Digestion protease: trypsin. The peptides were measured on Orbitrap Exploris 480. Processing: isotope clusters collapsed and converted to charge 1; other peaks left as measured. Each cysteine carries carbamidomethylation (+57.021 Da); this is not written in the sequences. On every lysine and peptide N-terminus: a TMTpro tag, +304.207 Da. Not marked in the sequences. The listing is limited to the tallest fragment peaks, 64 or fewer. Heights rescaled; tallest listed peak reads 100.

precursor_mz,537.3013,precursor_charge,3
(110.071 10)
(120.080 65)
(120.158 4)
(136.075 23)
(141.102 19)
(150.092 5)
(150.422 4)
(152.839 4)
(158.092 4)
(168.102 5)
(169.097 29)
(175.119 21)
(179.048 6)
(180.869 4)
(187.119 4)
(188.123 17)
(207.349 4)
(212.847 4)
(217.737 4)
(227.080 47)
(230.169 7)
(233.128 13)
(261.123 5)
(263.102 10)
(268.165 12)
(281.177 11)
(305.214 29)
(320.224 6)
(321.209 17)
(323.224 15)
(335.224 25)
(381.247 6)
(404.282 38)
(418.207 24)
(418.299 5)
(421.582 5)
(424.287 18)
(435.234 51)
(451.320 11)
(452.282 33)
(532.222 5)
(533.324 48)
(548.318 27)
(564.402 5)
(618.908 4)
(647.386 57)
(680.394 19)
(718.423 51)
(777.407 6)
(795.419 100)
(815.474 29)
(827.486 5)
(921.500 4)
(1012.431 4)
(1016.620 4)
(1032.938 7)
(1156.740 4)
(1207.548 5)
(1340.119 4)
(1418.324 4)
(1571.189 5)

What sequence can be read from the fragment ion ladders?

The uncharged mass of the precursor at m/z 537.3013 (3+) is 1608.882 Da.

y series (read from the C-terminus; start 19.018, water plus a proton):
y1 175.119: +156.101 = R
y3 435.234: +260.115 = a gap that may be L/I + M(+15.99), or P + Y (this step gives no order)
y4 548.318: +113.084 = L/I
y5 647.386: +99.068 = V
y6 718.423: +71.037 = A
y7 815.474: +97.051 = P
MH+ - last y ion: 794.42 = a stretch that the mass alone does not identify

b ladder, starting at 1.007 for a proton, read from the N-terminus:
b1 404.282: +403.275 = V with the terminal +304.21
b2 533.324: +129.042 = E
b3 680.394: +147.070 = F
b4 795.419: +115.025 = D

Result: VEFDPAVL<gap 260.115>R, incomplete where a mass is shown. Read L as L or I.

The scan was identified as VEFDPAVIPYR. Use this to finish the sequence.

Gap 260.115 -> PY (260.116)
Total: 1608.884 Da calculated, 1608.882 Da from the precursor.

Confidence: confident, 99%
Fragment matches: y(1)+ = 175.12 | y(3)+ = 435.23 | y(4)+ = 548.32 | y(5)+ = 647.39 | y(6)+ = 718.42 | y(7)+ = 815.47 | b(1)+ = 404.28 | b(2)+ = 533.32 | b(3)+ = 680.39 | b(4)+ = 795.42 | y(1)-NH3+ = 158.09 | y(3)-NH3+ = 418.21 | b(4)-H2O+ = 777.41 | internal-PA-CO = 141.10 | internal-PA = 169.10 | internal-PY-CO = 233.13 | internal-PY = 261.12 | internal-FD = 263.10 | internal-PAV = 268.17 | internal-PAVI = 381.25 | immonium F = 120.08 | immonium Y = 136.08 | cleaved tag = 305.21